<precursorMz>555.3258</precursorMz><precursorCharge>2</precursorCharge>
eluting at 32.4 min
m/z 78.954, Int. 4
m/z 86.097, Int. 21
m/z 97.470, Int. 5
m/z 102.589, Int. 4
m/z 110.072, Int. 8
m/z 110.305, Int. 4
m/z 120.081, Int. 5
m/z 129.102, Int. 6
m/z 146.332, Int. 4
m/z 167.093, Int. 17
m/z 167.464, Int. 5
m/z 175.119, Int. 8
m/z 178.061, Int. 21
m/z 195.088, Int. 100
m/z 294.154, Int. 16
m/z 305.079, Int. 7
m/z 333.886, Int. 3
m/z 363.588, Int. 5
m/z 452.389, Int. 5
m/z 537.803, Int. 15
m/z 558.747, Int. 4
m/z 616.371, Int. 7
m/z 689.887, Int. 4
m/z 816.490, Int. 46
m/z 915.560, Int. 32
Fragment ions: 175.119 y1 | 616.371 y5 | 816.490 y7 | 915.560 y8 | 195.088 b2 | 294.154 b3 | 167.093 a2 | 86.097 immonium L/I | 110.072 immonium H
Top candidate: GHVSLNLTLR (90%)
Mods: none
Theoretical neutral mass: 1108.6353 Da
Precursor error: +1.6 ppm
Protein's organism: Sordaria macrospora
Order taken from the database: G1-H2, S4-L5, N6-L9

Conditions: Taxonomy: Sordaria macrospora. Sample details: genotype: wild type; medium: SWG medium. The peptides result from digestion with trypsin. Instrument and fragmentation method: Q Exactive HF, HCD.